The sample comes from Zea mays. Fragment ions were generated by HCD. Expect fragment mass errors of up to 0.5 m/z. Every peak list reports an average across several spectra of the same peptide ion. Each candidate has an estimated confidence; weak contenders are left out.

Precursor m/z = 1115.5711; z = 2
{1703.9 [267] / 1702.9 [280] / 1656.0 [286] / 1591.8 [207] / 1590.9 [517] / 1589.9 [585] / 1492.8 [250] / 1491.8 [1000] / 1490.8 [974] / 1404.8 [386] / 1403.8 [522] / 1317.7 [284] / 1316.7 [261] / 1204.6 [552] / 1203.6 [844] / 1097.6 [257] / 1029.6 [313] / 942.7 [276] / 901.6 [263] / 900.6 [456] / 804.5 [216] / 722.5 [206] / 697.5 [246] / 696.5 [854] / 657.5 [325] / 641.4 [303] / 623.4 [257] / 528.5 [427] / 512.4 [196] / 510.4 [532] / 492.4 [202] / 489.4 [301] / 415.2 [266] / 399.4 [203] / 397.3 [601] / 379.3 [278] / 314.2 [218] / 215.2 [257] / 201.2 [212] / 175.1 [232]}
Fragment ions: 175.1 is y1, 201.2 is b2, 314.2 is b3, 397.3 is b4-H2O, 415.2 is b4, 510.4 is b5-H2O, 512.4 is y4, 528.5 is b5, 623.4 is b6-H2O, 641.4 is b6, 696.5 is y6, 697.5 is y6 M+1, 722.5 is b7-H2O, 900.6 is y8, 901.6 is y8 M+1, 1029.6 is y9, 1203.6 is y11, 1204.6 is y11 M+1, 1316.7 is y12, 1403.8 is y13, 1404.8 is y13 M+1, 1490.8 is y14, 1491.8 is y14 M+1, 1589.9 is y15, 1590.9 is y15 M+1, 1702.9 is y16, 1703.9 is y16 M+1
Peptide matches:
1. EALTLLVSSLSSEGFPSHAER (99%)
Modifications: none | Chemical formula: C97H156N26O34 | Monoisotopic mass: 2229.1277 Da | Order taken from the database: E1-A2, G14-F15, P16-S17, H18-E20